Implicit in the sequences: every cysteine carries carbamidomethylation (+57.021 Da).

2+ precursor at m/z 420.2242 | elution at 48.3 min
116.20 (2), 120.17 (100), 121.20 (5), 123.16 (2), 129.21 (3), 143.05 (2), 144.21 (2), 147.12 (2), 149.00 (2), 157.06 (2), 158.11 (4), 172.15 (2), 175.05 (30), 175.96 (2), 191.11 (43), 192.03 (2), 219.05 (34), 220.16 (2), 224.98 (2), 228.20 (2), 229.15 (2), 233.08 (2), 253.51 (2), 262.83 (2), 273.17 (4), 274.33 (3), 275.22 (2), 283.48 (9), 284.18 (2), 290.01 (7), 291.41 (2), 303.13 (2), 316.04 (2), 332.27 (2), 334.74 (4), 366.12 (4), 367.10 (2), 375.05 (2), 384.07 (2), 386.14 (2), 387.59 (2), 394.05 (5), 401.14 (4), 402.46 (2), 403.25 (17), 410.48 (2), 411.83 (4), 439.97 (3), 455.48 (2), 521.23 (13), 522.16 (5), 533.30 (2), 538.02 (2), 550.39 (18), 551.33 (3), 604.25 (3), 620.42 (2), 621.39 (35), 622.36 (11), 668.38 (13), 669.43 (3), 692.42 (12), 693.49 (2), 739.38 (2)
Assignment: FAAFIDR
Est. probability: 99%
Chemical formula: C40H58N10O10
Calculated monoisotopic mass: 838.4337 Da
Precursor mass error: +0.1 ppm
Cleavages seen: 4 of 6
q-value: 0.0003
Order taken from the database: A3-F4, I5-D6
Interpreted peaks: {"158.11": "y1-NH3", "175.05": "y1", "191.11": "a2", "219.05": "b2", "386.14": "y3-NH3", "403.25": "y3", "550.39": "y4 or b5", "604.25": "y5-NH3", "621.39": "y5", "622.36": "y5+i", "692.42": "y6", "693.49": "y6+i"}

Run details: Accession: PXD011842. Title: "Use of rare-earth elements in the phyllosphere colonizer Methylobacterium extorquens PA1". Origin (species): Methylorubrum extorquens PA1. Conditions of this sample: strain: PA1; material: bacterial cells. Peptides were produced with trypsin as the protease. MS instrument: Orbitrap Fusion | fragmentation: HCD. Low-resolution MS/MS; allow 0.5 m/z on fragment masses.